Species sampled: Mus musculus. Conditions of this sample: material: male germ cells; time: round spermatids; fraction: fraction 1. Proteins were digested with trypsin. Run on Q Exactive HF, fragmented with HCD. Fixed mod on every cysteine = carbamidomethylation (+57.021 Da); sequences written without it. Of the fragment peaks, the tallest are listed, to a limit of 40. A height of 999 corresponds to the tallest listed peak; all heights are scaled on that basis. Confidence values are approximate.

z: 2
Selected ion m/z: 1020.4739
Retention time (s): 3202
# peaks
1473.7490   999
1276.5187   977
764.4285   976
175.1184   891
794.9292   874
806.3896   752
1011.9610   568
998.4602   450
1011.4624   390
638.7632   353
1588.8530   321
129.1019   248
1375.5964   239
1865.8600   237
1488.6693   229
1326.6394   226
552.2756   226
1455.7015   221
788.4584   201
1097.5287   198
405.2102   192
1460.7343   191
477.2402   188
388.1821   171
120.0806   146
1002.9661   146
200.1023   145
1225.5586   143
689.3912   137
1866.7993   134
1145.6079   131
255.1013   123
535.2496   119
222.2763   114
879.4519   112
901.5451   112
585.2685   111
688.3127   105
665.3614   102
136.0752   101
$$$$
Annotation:
1276.5187	b(11)
764.4285	y(6)
175.1184	y(1)
806.3896	y(13)²⁺
1011.9610	precursor-NH3²⁺
1011.4624	precursor-H2O²⁺
638.7632	b(11)²⁺
1375.5964	b(12)
1488.6693	b(13)
1326.6394	y(11)
552.2756	y(4)
1097.5287	y(9)
405.2102	y(3)
388.1821	y(3)-NH3
120.0806	F immonium
200.1023	b(2)
535.2496	y(4)-NH3
879.4519	y(7)
585.2685	b(5)
665.3614	y(5)
What it could be:
1. AQNDRETQSMDVIFTER (0.99)
Calculated mass: 2038.9378 Da; Precursor error: -2.2 ppm; Matched intensity: 58%; Cleavages seen: 11 of 16; Source protein: Intraflagellar transport protein 74 homolog (Ift74, Q8BKE9); Protein's organism: Mus musculus; Order not shown by the fragments: A1-Q2, N3-D4, T7-Q8, S9-M10, T15-E16